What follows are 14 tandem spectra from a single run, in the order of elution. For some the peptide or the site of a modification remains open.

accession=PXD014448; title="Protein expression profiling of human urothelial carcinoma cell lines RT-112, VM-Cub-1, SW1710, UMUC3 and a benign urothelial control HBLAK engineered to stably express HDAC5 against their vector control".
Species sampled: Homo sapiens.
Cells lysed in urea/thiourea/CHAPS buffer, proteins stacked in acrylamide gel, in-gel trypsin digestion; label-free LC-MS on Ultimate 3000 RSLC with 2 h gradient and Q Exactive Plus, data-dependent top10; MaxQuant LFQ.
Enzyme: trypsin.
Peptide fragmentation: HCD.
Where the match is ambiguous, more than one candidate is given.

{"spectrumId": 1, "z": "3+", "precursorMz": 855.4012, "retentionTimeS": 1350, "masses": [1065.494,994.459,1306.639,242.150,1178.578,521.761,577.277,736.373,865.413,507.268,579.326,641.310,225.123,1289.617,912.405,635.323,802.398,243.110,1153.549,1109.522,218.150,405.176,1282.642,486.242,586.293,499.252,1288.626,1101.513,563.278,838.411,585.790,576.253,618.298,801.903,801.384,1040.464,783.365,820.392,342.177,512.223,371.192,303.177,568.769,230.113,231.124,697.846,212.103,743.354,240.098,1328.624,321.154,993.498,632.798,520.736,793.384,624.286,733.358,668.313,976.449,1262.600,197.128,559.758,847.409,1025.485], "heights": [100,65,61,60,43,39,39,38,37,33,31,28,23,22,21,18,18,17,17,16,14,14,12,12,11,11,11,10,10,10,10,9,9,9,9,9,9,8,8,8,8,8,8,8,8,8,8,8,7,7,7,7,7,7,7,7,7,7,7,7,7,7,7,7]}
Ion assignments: 303.177 (y2 +QR), 507.268 (y4 +GF), 635.323 (y5 +Q), 736.373 (y6 +T), 865.413 (y7 +E), 994.459 (y8 +E), 1065.494 (y9 +A), 1178.578 (y10 +L), 1306.639 (y11 +Q), 847.409 (y14^2 +M[+57.0215]AQ), 242.150 (b2 +LQ), 371.192 (b3 +E), 743.354 (b6 +DKE), 618.298 (y5-NH3), 976.449 (y8-H2O), 1288.626 (y11-H2O), 1289.617 (y11-NH3), 225.123 (b2-NH3), 212.103 (int. TQ-H2O), 230.113 (int. TQ)
Possible sequences:
1) LQEDKEQM[+57.0215]AQQLAEETQGFQR (0.55)
2) LQEDK[+57.0215]EQMAQQLAEETQGFQR (0.10)
Too few site-determining ions to place the modification firmly.

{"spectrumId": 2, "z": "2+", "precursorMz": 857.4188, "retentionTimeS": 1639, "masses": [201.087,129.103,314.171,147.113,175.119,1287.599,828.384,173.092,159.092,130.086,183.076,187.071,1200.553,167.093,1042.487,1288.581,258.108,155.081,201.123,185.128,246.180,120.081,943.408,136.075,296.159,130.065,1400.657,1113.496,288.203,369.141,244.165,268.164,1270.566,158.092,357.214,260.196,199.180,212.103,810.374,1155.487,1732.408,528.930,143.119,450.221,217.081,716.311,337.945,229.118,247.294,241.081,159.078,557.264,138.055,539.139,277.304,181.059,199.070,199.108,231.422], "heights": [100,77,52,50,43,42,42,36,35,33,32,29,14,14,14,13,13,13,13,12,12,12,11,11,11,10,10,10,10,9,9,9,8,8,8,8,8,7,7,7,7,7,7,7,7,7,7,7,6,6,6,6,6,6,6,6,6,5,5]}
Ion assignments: 147.113 (y1 +K), 246.180 (y2 +V), 828.384 (y7), 943.408 (y8 +D), 1042.487 (y9 +V), 1113.496 (y10 +A), 557.264 (y10^2), 1200.553 (y11 +S), 1287.599 (y12 +S), 1400.657 (y13 +L), 201.087 (b2 +EA), 314.171 (b3 +L), 129.103 (y1-H2O), 130.086 (y1-NH3), 357.214 (y3-H2O), 810.374 (y7-H2O), 1270.566 (y12-NH3), 183.076 (b2-H2O), 296.159 (b3-H2O), 173.092 (a2), 159.078 (int. SA), 185.128 (int. AL), 201.123 (int. LS), 229.118 (int. EV)
Possible sequences:
1) EALLSSAVDH[+57.0215]GSDEVK (0.65)

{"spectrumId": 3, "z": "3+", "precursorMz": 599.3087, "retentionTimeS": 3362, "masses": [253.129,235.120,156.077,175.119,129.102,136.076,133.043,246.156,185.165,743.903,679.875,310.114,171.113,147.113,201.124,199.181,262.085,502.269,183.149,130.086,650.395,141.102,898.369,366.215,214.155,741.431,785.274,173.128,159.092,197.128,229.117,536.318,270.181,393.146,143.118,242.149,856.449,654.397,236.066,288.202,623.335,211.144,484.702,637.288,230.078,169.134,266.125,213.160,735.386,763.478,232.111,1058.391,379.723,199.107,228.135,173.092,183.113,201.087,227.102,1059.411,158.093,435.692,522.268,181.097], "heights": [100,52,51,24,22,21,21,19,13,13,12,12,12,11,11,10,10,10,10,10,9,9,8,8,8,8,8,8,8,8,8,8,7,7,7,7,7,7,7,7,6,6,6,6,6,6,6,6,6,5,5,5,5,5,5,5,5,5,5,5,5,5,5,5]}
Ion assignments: 175.119 (y1 +R), 246.156 (y2 +A), 522.268 (y4 +FE), 637.288 (y5 +D), 623.335 (y10^2), 679.875 (y11^2 +L), 743.903 (y12^2 +Q), 310.114 (b2 +[+57.0215]-DH), 502.269 (b8^2), 158.093 (y1-NH3), 735.386 (y12-NH3^2)
Possible sequences:
1) [+57.0215]-DHQLLEPIRDFEAR (0.40)
2) DH[+57.0215]QLLEPIRDFEAR (0.30)
Too few site-determining ions to place the modification firmly.

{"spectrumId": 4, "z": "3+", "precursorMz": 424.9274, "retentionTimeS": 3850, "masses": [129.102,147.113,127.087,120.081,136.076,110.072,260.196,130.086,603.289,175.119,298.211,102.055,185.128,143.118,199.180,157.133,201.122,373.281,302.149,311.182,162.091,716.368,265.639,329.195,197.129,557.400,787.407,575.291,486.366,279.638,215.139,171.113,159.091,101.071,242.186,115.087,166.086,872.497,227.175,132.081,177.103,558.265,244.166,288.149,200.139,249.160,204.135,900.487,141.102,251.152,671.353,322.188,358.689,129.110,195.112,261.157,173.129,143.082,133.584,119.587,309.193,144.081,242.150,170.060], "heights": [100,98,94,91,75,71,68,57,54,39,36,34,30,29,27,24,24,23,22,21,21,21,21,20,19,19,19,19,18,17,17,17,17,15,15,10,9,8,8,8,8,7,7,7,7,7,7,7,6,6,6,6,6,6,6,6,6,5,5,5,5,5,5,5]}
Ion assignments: 147.113 (y1 +K), 260.196 (y2 +L), 373.281 (y3 +I), 486.366 (y4 +L), 557.400 (y5 +A), 311.182 (b2 +[+57.0215]-PR), 603.289 (b4 +YE), 302.149 (b4^2), 716.368 (b5 +L), 358.689 (b5^2), 787.407 (b6 +A), 900.487 (b7 +L), 129.102 (y1-H2O), 130.086 (y1-NH3), 242.186 (y2-H2O), 127.087 (a1), 575.291 (a4), 872.497 (a7), 157.133 (int. LA-CO), 185.128 (int. LA), 199.180 (int. LI-CO), 227.175 (int. LI), 298.211 (int. LAL), 102.055 (imm E), 136.076 (imm Y)
Possible sequences:
1) [+57.0215]-PRYELALILK (0.65)

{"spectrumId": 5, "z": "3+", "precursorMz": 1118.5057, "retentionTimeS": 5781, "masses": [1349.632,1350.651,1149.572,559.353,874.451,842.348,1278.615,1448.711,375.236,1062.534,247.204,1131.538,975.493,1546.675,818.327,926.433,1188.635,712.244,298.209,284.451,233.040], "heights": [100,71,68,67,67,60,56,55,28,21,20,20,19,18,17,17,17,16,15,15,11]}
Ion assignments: 375.236 (y3 +SIR), 559.353 (y5 +AL), 874.451 (y8 +AED), 975.493 (y9 +T), 1062.534 (y10 +S), 1149.572 (y11 +S), 1278.615 (y12 +E), 1349.632 (y13 +A), 1448.711 (y14 +V), 842.348 (b8), 1131.538 (y11-H2O), 712.244 (b7-NH3)
Possible sequences:
1) TGPDEDNISFC[+57.0215]SQTTSYVAESSTAEDALSIR selected as M+2 (0.90)
Elemental formula: C138H215N37O58S
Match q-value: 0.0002
From protein: NHS-like protein 3 (NHSL3, Q9P206)
Residues whose order the peaks leave open: T1-I8, S9-Y17, A24-D26, A27-L28, S29-R31

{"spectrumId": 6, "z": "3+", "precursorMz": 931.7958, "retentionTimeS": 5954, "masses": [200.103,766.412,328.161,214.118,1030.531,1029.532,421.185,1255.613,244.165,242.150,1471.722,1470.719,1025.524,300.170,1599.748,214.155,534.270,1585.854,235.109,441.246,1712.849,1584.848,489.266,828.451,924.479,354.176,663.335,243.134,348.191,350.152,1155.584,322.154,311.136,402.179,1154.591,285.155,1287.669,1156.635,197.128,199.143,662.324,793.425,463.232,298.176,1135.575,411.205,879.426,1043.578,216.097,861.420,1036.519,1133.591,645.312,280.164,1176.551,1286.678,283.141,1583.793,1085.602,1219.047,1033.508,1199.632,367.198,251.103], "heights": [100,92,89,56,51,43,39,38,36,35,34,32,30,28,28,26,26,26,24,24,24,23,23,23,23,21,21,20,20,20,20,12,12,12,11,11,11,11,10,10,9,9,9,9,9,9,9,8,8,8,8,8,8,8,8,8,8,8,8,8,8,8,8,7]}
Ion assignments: 534.270 (y4), 662.324 (y5 +Q), 1154.591 (y10), 879.426 (y15^2), 197.128 (b2 +VP), 1036.519 (b9)
Possible sequences:
1) VPLEIPEEQ[+0.9840]TLMEEAPPRAQHSYK (0.45)

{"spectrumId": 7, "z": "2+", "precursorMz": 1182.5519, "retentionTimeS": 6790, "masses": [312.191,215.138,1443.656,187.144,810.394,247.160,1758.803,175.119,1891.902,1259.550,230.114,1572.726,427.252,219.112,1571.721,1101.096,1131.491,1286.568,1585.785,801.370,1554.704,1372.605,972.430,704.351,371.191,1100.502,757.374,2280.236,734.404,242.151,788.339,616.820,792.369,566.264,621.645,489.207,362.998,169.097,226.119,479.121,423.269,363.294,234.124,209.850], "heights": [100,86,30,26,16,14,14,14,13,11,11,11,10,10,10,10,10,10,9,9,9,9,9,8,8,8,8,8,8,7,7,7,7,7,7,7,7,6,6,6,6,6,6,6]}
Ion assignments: 312.191 (y3 +PPV), 1259.550 (y11), 1372.605 (y12 +L), 1443.656 (y13 +A), 1571.721 (y14 +Q), 215.138 (b2 +TL), 1891.902 (b16), 1554.704 (y14-NH3), 187.144 (a2), 1572.726 (y14 M+1)
Possible sequences:
1) TLLDYWQALENSRGEDC[+57.0215]PPV selected as M+1 (0.90)
Elemental formula: C103H155N27O35S
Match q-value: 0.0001
From protein: Beta-1,3-galactosyltransferase 5 (B3GALT5, Q9Y2C3)
Residues whose order the peaks leave open: T1-L2, L3-W6, E10-D16, P18-V20

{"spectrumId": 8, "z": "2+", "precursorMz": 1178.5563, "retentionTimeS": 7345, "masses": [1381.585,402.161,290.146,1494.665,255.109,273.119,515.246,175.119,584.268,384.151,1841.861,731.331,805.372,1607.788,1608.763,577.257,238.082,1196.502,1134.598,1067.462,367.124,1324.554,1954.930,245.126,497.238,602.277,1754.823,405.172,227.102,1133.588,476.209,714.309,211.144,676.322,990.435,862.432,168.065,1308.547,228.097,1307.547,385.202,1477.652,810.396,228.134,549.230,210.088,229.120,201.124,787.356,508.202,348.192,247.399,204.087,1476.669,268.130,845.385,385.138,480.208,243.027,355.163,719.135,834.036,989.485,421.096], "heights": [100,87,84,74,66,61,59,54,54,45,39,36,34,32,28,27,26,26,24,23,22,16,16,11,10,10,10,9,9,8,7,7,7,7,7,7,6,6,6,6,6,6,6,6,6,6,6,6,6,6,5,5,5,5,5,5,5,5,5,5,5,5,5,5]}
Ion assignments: 175.119 (y1 +R), 290.146 (y2 +D), 405.172 (y3 +D), 476.209 (y4 +A), 577.257 (y5 +T), 676.322 (y6 +V), 805.372 (y7 +E), 1067.462 (y9 +FD), 1196.502 (y10 +E), 1324.554 (y11 +Q), 1381.585 (y12 +G), 1494.665 (y13 +L), 1754.823 (y15 +FI), 1841.861 (y16 +S), 1954.930 (y17 +I), 273.119 (b2 +[+57.0215]-NT), 402.161 (b3 +E), 515.246 (b4 +I), 602.277 (b5 +S), 862.432 (b7 +FI), 787.356 (y7-H2O), 1307.547 (y11-NH3), 1476.669 (y13-H2O), 1477.652 (y13-NH3), 255.109 (b2-H2O), 384.151 (b3-H2O), 385.138 (b3-NH3), 497.238 (b4-H2O), 584.268 (b5-H2O), 731.331 (b6-H2O), 245.126 (a2), 201.124 (int. IS), 229.120 (int. EV), 348.192 (int. ISF), 1308.547 (y11-NH3 M+1)
Possible sequences:
1) [+57.0215]-NTEISFILGQEFDEVTADDR (0.75)

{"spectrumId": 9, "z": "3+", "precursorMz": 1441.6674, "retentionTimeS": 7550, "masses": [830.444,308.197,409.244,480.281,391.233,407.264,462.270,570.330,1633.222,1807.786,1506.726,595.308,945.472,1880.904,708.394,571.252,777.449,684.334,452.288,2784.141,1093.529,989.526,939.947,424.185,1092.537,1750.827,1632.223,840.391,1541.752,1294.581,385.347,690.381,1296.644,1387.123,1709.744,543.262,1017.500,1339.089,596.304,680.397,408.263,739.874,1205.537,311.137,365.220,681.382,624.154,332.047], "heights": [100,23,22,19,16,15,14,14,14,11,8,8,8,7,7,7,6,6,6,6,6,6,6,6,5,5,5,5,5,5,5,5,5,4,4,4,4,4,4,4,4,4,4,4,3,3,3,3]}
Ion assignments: 407.264 (y3 +FIK), 570.330 (y4 +Y), 830.444 (y6 +PY), 945.472 (y7 +D), 1092.537 (y8 +F), 596.304 (y9^2 +V), 1506.726 (y11 +WE), 708.394 (b7), 690.381 (b7-H2O), 680.397 (a7), 308.197 (int. IPP), 409.244 (int. PPLT), 424.185 (int. PYY), 480.281 (int. PPLTA), 571.252 (int. PYYF), 684.334 (int. PYYFI)
Possible sequences:
1) DIPPLTAPVTPDSGYSSAHAEATYEEDWEVFDPYYFIK selected as M+2 (0.60)

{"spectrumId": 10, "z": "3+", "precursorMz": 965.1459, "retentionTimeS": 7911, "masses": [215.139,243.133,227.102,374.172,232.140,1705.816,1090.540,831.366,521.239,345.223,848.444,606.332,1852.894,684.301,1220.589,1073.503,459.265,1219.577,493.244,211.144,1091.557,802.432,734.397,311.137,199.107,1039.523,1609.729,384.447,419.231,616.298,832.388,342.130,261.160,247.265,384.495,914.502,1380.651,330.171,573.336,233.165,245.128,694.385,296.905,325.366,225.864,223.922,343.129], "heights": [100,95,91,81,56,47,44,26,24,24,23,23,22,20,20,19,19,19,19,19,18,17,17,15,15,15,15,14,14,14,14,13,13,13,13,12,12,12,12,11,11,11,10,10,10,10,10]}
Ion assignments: 232.140 (y2 +GR), 345.223 (y3 +L), 459.265 (y4 +N), 606.332 (y5 +F), 734.397 (y6 +Q), 848.444 (y7 +N), 1090.540 (y9 +NQ), 1219.577 (y10 +E), 1705.816 (y14), 1852.894 (y15 +F), 243.133 (b2 +EL), 1039.523 (b8), 1073.503 (y9-NH3), 215.139 (a2), 199.107 (int. PE-CO), 211.144 (int. IP), 227.102 (int. PE), 233.165 (int. FL-CO), 245.128 (int. FP), 261.160 (int. FL), 311.137 (int. FY), 374.172 (int. PEF), 521.239 (int. PEFF), 616.298 (int. PEFLE), 684.301 (int. PEFFY), 831.366 (int. PEFFYF), 1220.589 (y10 M+1)
Possible sequences:
1) ELIPEFFYFPEFLENQNQFNLGR selected as M+2 (0.99)
Elemental formula: C138H191N31O38
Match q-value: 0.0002
From protein: Neurobeachin-like protein 1 (NBEAL1, Q6ZS30)
Residues whose order the peaks leave open: E1-L2, I3-Y8, P10-L13, N15-Q16, G22-R23

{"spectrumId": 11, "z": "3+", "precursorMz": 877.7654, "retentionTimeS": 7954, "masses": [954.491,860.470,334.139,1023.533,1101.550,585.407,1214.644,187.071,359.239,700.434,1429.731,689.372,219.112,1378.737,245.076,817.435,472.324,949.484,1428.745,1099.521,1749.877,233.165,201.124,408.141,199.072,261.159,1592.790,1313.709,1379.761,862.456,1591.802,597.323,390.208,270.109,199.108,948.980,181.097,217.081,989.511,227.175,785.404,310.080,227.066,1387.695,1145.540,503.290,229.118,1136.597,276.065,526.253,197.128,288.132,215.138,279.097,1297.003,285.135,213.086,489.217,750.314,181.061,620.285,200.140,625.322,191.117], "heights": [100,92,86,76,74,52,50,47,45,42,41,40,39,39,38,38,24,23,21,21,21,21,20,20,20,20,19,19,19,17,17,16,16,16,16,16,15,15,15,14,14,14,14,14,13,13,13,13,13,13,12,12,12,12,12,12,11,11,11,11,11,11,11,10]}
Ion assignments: 390.208 (y3 +QSR), 503.290 (y4 +L), 689.372 (y5 +W), 817.435 (y6 +Q), 954.491 (y7 +H), 1101.550 (y8 +F), 1214.644 (y9 +L), 1313.709 (y10 +V), 1428.745 (y11 +D), 1591.802 (y12 +Y), 1749.877 (y14 +SA), 948.980 (y15^2 +F), 187.071 (b2 +DA), 334.139 (b3 +F), 949.484 (y15^2 M+1)
Possible sequences:
1) DAFATDIFSAYDVLFHQWLQSR selected as M+1 (0.99)
Elemental formula: C123H172N30O35
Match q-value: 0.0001
From protein: Maestro heat-like repeat-containing protein family member 1 (MROH1, Q8NDA8)
Residues whose order the peaks leave open: D1-A2, A4-I7, S9-A10, Q20-R22

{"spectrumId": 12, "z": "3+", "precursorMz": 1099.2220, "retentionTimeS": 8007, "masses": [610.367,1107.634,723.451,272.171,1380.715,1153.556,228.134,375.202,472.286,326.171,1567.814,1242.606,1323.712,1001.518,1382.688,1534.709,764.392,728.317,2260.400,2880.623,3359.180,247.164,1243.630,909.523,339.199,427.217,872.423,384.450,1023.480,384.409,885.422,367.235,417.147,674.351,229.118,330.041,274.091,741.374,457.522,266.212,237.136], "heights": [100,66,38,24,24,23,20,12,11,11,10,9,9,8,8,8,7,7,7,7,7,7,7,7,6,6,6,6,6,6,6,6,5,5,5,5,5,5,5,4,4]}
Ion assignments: 272.171 (y2 +PR), 610.367 (y5 +PLQ), 723.451 (y6 +L), 909.523 (y7 +W), 1107.634 (y9 +PT), 1323.712 (y11 +SE), 1380.715 (y12 +G), 228.134 (b2 +NI), 375.202 (b3 +F), 674.351 (b6 +LGE), 1001.518 (b9 +VEV), 885.422 (b8-NH3), 229.118 (int. EV), 326.171 (int. EVP), 427.217 (int. PLDT)
Possible sequences:
1) NIFLGEVEVPLDTWDWGSEPTWLPLQPR selected as M+1 (0.90)
Elemental formula: C155H224N36O44
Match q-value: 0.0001
From protein: Synaptotagmin-like protein 1 (SYTL1, Q8IYJ3)
Residues whose order the peaks leave open: N1-I2, L4-E6, V7-V9, P10-W16, S18-E19, P20-T21, P24-Q26, P27-R28

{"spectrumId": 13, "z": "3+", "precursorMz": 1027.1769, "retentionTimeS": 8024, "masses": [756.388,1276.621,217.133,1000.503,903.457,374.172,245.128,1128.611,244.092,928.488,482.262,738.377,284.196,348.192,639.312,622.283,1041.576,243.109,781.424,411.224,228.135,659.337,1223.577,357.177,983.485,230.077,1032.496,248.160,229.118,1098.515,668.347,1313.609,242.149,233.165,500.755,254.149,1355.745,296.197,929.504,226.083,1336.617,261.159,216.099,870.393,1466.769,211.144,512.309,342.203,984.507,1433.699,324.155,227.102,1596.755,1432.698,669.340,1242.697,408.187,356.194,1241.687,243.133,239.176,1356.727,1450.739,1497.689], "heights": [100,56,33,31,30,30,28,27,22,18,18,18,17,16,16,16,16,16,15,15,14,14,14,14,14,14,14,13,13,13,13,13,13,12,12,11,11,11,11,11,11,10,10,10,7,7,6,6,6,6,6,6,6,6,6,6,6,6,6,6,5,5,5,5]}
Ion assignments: 668.347 (y5), 781.424 (y6 +L), 928.488 (y7 +F), 1041.576 (y8 +L), 1128.611 (y9 +S), 1241.687 (y10 +L), 1355.745 (y11 +N), 929.504 (y15^2), 348.192 (b3 +LAY), 1466.769 (y12-NH3), 984.507 (y16-H2O^2), 1242.697 (y10 M+1)
Possible sequences:
1) LAYSN[+0.9840]GKDDEQNFIQNLSLFLC[+57.0215]TFLK (0.35)
2) LAYSNGKDDEQN[+0.9840]FIQNLSLFLC[+57.0215]TFLK (0.05)
3) LAYSNGKDDEQNFIQNLSLFLC[+57.0215]TFLK selected as M+1 (0.05)

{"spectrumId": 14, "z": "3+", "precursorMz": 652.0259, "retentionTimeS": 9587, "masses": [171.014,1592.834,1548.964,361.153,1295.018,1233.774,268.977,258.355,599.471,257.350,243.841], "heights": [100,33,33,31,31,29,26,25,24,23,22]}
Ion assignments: none
Possible sequences: no confident match